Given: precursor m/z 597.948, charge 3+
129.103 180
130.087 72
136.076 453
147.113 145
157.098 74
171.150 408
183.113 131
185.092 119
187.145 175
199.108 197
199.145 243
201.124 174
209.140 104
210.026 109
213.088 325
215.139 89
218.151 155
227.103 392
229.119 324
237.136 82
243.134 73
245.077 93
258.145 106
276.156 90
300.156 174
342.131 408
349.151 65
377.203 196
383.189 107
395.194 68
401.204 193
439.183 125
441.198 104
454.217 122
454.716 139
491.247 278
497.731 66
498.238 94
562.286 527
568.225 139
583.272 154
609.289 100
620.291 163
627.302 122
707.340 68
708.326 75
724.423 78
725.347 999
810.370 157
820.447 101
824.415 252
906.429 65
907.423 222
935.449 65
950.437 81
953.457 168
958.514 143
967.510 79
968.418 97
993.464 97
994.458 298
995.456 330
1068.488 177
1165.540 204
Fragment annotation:
| m/z | ion |
|---|---|
| 129.103 | y1-H2O |
| 130.087 | y1-NH3 |
| 136.076 | Y immonium |
| 147.113 | y1 |
| 185.092 | int. PD-CO |
| 199.108 | int. TP |
| 201.124 | a2 |
| 213.088 | int. PD |
| 227.103 | int. PE |
| 229.119 | b2 |
| 245.077 | int. DE |
| 258.145 | y2-H2O |
| 276.156 | y2 |
| 300.156 | b3 |
| 342.131 | int. EPD |
| 349.151 | int. YAN |
| 377.203 | y3 |
| 383.189 | b4-H2O |
| 401.204 | b4 |
| 439.183 | int. PEPD |
| 441.198 | int. PDEV |
| 491.247 | y4 |
| 562.286 | y5 |
| 568.225 | int. PEPDE |
| 583.272 | y10++ |
| 609.289 | b6-H2O |
| 627.302 | b6 |
| 707.340 | y6-H2O |
| 708.326 | y6-NH3 |
| 725.347 | y6 |
| 824.415 | y7 |
| 935.449 | y8-H2O |
| 953.457 | y8 |
| 968.418 | b9 |
| 1068.488 | y9 |
| 1165.540 | y10 |
Candidate: LDATPEPDEVYANTEK
P(correct): 99%
Alternative assignments: none found
Modified residues: none
Formula: C77H118N18O31
Calculated monoisotopic mass: 1790.8210 Da
Cleavages seen: 13 of 15
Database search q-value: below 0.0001
Taxon: Gibberella zeae
Measured neutral mass: 1790.822 Da

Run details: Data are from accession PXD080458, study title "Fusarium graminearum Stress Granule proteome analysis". The origin of the sample is Fusarium graminearum. Conditions of this sample: extract: stress granule-enriched fraction. Proteins were subjected to digestion with trypsin. The instrument was Q Exactive.